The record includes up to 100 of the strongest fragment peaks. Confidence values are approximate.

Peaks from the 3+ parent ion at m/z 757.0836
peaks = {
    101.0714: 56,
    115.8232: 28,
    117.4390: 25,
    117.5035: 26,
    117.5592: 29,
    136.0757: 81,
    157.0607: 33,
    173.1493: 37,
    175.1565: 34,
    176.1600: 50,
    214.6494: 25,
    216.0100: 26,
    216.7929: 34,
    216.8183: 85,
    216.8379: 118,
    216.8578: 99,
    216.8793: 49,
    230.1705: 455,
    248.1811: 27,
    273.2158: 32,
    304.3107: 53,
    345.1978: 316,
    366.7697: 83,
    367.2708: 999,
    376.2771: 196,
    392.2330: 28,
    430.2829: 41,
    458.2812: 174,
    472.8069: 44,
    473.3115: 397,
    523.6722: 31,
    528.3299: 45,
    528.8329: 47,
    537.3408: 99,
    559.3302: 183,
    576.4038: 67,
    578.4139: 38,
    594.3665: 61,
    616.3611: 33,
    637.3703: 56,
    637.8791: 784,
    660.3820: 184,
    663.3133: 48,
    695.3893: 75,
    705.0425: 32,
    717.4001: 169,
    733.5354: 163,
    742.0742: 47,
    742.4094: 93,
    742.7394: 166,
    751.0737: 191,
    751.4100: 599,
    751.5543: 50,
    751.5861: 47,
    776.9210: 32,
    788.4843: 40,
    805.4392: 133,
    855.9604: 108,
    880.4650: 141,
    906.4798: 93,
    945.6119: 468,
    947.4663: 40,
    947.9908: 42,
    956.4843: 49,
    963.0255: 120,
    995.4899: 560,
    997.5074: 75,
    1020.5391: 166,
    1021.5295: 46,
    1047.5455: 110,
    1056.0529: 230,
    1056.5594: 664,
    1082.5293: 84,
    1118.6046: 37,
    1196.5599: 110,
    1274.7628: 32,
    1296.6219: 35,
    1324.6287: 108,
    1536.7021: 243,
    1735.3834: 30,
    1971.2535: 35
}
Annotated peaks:
mz,ion
376.28,y1
733.54,y2
367.27,y2++
945.61,y4
473.31,y4++
537.34,y5++
594.37,y6++
1274.76,y7
637.88,y7++
695.39,y8++
776.92,y9++
805.44,y10++
855.96,y11++
906.48,y12++
963.03,y13++
345.20,b1
458.28,b2
559.33,b3
660.38,b4
717.40,b5
880.47,b6
995.49,b7
1082.53,b8
1196.56,b9
1324.63,b10
1536.70,b12
528.33,y5-H2O++
528.83,y5-NH3++
430.28,a2
1296.62,a10
751.07,precursor-H2O+++
751.41,precursor-NH3+++
101.07,immonium Q
136.08,immonium Y
230.17,cleaved tag
Call: [TMT6plex]-DLTTGYDSNQPDK[TMT6plex]K[TMT6plex]
Reliability: high
Modified residues: a TMT 6/10/11-plex tag on the N-terminus, a TMT 6/10/11-plex tag on K13 and a TMT 6/10/11-plex tag on K14
Intensity explained: 70%
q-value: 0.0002
Protein match: Phosphoglucomutase 2 (Pgm2, F7FLB2)
Protein positions: 551-564
Organism: Rattus norvegicus
Precursor neutral mass: 2268.229 Da

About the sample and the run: The biological material was derived from Rattus norvegicus. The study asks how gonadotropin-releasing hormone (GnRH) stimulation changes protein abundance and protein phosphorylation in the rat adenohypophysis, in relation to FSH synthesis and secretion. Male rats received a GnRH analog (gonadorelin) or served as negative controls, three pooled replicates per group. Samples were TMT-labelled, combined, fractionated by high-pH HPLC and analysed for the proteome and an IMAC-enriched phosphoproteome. Sample conditions: material: adenohypophysis; multiplexed conditions: negative control and GnRH (gonadorelin) treated. Protein digestion was performed with trypsin. Fragmentation was carried out by HCD, with Q Exactive HF as the instrument.